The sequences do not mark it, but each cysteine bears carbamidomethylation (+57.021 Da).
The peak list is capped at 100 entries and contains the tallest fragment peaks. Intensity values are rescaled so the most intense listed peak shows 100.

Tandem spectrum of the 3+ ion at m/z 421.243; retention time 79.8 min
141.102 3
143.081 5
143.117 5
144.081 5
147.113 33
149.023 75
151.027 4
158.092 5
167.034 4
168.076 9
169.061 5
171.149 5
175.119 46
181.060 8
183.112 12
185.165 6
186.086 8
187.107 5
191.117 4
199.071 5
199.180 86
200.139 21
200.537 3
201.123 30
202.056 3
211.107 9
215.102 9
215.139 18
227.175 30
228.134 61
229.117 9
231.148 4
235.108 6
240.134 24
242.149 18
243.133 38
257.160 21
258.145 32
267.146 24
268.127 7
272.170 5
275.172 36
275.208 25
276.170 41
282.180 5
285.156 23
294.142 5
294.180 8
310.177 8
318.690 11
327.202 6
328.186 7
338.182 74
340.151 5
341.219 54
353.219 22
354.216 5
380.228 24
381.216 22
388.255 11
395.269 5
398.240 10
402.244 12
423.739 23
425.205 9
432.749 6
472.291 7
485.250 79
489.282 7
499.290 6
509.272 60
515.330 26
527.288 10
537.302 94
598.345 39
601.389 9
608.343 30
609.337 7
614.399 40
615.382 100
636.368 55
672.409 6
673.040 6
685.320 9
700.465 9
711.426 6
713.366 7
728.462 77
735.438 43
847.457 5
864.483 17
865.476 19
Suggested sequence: QGVIEVVDFKK (prob. 0.99)
Mods: none
Calculated monoisotopic mass: 1260.7078 Da
Bond coverage: 8 of 10
Protein match: ABC transporter ATP-binding protein (B9G79_02410, A0A1Z3N4V9)
Taxon: Bdellovibrio bacteriovorus
Residues whose order the peaks leave open: Q1-G2, D8-F9
Matched peaks: 147.113 y1, 158.092 a2, 168.076 b2-H2O, 169.061 b2-NH3, 186.086 b2, 257.160 a3, 267.146 b3-H2O, 268.127 b3-NH3, 275.208 y2, 285.156 b3, 310.177 y5-NH3++, 318.690 y5++, 328.186 int EVV, 380.228 b4-H2O, 381.216 b4-NH3, 398.240 b4, 423.739 y7-H2O++, 432.749 y7++, 489.282 y8++, 499.290 a5, 509.272 b5-H2O, 527.288 b5, 537.302 y4, 608.343 b6-H2O, 636.368 y5, 735.438 y6, 847.457 y7-NH3, 864.483 y7

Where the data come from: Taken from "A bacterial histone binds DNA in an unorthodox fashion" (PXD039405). The proteins underwent trypsin digestion. Frag. method: HCD.